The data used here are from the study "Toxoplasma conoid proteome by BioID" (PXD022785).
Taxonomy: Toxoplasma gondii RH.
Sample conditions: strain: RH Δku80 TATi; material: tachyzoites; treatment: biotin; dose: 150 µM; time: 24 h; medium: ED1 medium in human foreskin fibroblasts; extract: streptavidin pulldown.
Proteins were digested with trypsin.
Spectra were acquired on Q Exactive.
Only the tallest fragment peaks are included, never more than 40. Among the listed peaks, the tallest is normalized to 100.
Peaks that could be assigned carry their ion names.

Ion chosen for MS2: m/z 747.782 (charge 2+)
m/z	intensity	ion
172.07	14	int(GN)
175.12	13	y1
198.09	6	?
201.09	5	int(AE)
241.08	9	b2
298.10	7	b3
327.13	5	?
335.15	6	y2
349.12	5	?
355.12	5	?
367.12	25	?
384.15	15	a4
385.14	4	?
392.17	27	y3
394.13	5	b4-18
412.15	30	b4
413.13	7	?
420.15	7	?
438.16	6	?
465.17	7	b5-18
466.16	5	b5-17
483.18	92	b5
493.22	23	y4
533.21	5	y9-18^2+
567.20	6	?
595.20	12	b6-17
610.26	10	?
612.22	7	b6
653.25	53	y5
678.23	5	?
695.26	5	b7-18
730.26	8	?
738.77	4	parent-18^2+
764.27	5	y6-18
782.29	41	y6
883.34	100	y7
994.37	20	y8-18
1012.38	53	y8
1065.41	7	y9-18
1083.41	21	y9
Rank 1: (-17.03)-QEGNAETEC(+57.02)TGC(+57.02)R [99%]
Mods: cyclisation to pyroglutamate on the N-terminus, carbamidomethylation on C9 and carbamidomethylation on C12; Elemental formula: C55H87N19O26S2; Share of listed intensity explained: 86%; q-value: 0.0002; Source protein: Uncharacterized protein (BN1205_020040, B9PIE6); Position in protein: 224-236; Species: Toxoplasma gondii; Measured neutral mass: 1493.549 Da